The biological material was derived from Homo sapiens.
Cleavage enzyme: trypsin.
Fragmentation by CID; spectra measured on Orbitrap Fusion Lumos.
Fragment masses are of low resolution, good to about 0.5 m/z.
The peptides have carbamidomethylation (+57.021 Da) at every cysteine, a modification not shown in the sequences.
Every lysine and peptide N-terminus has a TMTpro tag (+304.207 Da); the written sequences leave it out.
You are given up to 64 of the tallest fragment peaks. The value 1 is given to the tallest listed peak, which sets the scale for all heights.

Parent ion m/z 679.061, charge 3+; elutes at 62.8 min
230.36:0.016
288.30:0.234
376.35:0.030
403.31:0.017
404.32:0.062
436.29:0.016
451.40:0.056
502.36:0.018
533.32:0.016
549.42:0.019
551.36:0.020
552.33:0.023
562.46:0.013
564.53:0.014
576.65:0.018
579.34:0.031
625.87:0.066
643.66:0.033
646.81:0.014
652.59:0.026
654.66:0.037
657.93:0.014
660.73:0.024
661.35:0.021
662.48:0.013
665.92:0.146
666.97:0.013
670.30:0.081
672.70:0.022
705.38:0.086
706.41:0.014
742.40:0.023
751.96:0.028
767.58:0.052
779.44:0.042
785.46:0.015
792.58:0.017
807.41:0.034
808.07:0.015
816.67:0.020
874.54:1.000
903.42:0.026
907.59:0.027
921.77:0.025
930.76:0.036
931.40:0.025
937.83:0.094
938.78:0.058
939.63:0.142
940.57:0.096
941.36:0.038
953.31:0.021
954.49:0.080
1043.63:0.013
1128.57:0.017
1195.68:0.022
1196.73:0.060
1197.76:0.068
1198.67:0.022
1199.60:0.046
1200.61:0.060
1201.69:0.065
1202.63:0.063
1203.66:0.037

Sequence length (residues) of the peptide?
A total of 13 residues.

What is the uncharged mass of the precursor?
2034.161 Da, the result of (m/z minus 1.00728) times 3.

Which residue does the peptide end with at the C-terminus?
R (arginine).

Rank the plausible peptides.
VEGDLKGPEVDIR
Assignment confidence: 99%
Next best: none

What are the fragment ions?
874.54 = b11++ | 288.30 = y2 | 665.92 = y9++ | 705.38 = b4 | 625.87 = b6++ | 404.32 = b1 | 654.66 = b7++ | 376.35 = a1 | 751.96 = y11++ | 785.46 = y7 | 706.41 = b4 isotope

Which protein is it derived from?
Neuroblast differentiation-associated protein AHNAK (AHNAK, Q09666), residues 2988 to 3000.

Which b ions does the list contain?
b1, b4, b6, b7 and b11.

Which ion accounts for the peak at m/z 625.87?
At m/z 625.87 the ion is b6++, which denotes the first 6 residues (VEGDLK), charge 2+.